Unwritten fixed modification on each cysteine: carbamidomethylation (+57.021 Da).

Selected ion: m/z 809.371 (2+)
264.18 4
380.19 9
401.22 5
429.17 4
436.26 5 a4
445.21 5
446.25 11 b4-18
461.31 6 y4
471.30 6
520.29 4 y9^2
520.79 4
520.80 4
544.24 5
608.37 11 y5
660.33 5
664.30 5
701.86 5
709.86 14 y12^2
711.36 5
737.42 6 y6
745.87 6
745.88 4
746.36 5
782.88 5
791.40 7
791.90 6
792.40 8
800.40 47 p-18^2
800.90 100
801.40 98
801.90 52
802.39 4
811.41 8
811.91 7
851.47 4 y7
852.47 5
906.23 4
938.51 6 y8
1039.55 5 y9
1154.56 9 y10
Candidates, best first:
1. QATYDTSNEFADKK (99%)
PTMs: none
Chemical formula: C69H104N18O27
Calculated mass: 1616.7318 Da
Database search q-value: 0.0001
Protein: Sorting nexin MVP1 (MVP1, P40959)
Order not shown by the fragments: Q1-A2, T3-Y4, A11-K14

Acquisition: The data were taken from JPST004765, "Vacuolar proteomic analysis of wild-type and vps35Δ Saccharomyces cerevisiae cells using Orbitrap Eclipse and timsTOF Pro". The sample under study is from Saccharomyces cerevisiae. Enzyme: trypsin. Fragment tolerance: 0.5 m/z.